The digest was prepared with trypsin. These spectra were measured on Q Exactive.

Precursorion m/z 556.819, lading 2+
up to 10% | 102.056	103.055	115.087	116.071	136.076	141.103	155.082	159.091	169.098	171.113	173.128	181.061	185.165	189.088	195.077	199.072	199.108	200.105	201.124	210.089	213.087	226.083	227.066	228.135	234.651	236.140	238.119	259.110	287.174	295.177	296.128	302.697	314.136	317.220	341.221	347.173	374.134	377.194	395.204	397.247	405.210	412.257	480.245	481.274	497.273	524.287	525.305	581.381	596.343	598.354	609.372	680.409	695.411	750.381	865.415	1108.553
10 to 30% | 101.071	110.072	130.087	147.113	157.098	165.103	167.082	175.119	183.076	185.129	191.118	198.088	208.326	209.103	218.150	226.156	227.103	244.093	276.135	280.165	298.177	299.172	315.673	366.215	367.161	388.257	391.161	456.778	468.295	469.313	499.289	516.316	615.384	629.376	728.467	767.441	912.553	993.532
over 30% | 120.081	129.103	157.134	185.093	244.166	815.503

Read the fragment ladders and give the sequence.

In neutral form, the 2+ precursor at m/z 556.819 has a mass of 1111.623 Da.

y ladder (C-terminus first), start = water + proton (19.018):
y1 147.113: +128.095 = K
y2 218.150: +71.037 = A
y3 317.220: +99.070 = V
y4 388.257: +71.037 = A
y5 516.316: +128.059 = Q
y6 615.384: +99.068 = V
y7 728.467: +113.083 = L/I
y8 815.503: +87.036 = S
y9 912.553: +97.050 = P
Delta mass, final y ion to intact peptide (MH+): 200.08 = a gap that may be A + E (this step gives no order)

Sequence with mass gaps: <200.08>PSLVQAVAK. L is written for L/I.

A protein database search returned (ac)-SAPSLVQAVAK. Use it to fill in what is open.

200.08 = (ac)-SA (calculated 200.080)
The whole peptide comes to 1111.624 Da, against 1111.623 measured.

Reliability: secure
Peaks accounted for: 101.071 immonium Q; 102.056 a1; 129.103 y1-H2O; 130.087 y1-NH3; 147.113 y1; 183.076 b2-H2O; 201.124 y2-NH3; 218.150 y2; 280.165 internal PSL-H2O; 298.177 internal PSL; 299.172 internal VQA; 317.220 y3; 341.221 internal LVQ; 367.161 b4-H2O; 388.257 y4; 397.247 internal PSLV; 412.257 internal LVQA; 456.778 y9²⁺; 480.245 b5-H2O; 499.289 y5-NH3; 516.316 y5; 525.305 internal PSLVQ; 596.343 internal PSLVQA; 598.354 y6-NH3; 615.384 y6; 728.467 y7; 815.503 y8; 912.553 y9